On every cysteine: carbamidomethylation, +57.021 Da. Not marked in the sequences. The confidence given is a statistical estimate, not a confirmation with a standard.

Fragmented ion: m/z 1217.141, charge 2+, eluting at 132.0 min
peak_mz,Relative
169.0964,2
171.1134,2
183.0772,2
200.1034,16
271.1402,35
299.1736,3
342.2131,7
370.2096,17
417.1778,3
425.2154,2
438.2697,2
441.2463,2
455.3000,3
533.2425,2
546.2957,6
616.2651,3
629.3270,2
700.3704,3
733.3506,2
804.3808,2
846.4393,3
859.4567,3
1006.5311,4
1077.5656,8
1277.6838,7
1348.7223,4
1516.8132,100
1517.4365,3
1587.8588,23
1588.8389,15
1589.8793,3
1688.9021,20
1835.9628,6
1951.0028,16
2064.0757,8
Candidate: AQAVIDFTAPAATVAFAELTAQAR
P(correct): 99%
Monoisotopic mass: 2432.2700 Da
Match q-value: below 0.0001
Protein match: 4-hydroxy-tetrahydrodipicolinate reductase (dapB, A1B5T8)
Assigned peaks: 1516.8132 -> y15 | 271.1402 -> b3 | 1587.8588 -> y16 | 1688.9021 -> y17 | 370.2096 -> b4 | 200.1034 -> b2 | 1951.0028 -> y19 | 2064.0757 -> y20 | 1077.5656 -> y10 | 1277.6838 -> y12 | 342.2131 -> a4 | 1835.9628 -> y18 | 546.2957 -> y5 | 1006.5311 -> y9 | 1348.7223 -> y13 | 846.4393 -> b8 | 299.1736 -> internal QAV | 859.4567 -> y8 | 169.0964 -> internal AP | 183.0772 -> b2-NH3 | 171.1134 -> internal AV

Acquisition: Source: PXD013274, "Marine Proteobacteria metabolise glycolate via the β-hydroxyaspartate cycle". The sample originates from Paracoccus denitrificans PD1222. Mid-exponential cells in minimal medium with succinate or glycolate; SDS lysis with heat and sonication, TCEP reduction, iodoacetamide alkylation, SP3 cleanup, trypsin digestion, C18 desalting; LC-MS/MS on Q Exactive. The digestion used trypsin. For these measurements the instrument was Q Exactive.